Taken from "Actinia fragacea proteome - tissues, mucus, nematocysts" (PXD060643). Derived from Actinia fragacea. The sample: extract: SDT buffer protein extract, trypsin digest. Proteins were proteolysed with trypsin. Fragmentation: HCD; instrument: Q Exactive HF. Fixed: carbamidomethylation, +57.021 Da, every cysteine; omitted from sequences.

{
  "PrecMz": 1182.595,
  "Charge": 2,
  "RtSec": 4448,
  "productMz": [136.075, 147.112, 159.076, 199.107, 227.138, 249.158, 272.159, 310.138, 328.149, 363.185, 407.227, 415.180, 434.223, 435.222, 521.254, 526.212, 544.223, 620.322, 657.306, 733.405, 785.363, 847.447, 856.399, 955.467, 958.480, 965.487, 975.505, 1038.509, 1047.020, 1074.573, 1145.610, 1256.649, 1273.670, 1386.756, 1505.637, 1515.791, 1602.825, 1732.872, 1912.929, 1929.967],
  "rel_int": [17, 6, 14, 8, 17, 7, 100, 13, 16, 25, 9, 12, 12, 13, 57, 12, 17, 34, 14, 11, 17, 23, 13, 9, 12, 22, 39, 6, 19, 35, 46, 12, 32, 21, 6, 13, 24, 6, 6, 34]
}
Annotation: 147.112 is y(1), 363.185 is y(3), 434.223 is y(4), 521.254 is y(5), 620.322 is y(6), 733.405 is y(7), 847.447 is y(8), 975.505 is y(9), 1074.573 is y(10), 1145.610 is y(11), 1273.670 is y(12), 1386.756 is y(13), 1515.791 is y(14), 1602.825 is y(15), 1929.967 is y(18), 965.487 is y(18)^2, 1047.020 is y(19)^2, 159.076 is b(2), 272.159 is b(3), 435.222 is b(4), 958.480 is y(9)-NH3, 1256.649 is y(12)-NH3, 1038.509 is y(19)-NH3^2, 407.227 is a(4), 199.107 is PT internal, 310.138 is PTE-H2O internal, 328.149 is PTE internal, 415.180 is PTES internal, 544.223 is PTESE internal, 657.306 is PTESEL internal, 136.075 is Imm-Y
Top candidate: SAIYPTESELQAVQNIVSASEK
Reliability: firm
Mods: none; Elemental formula: C102H166N26O38; Matched intensity: 89%; Bonds covered: 17 of 21; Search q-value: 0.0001; Precursor neutral mass: 2363.175 Da; Peptide ends: one end was not made by the enzyme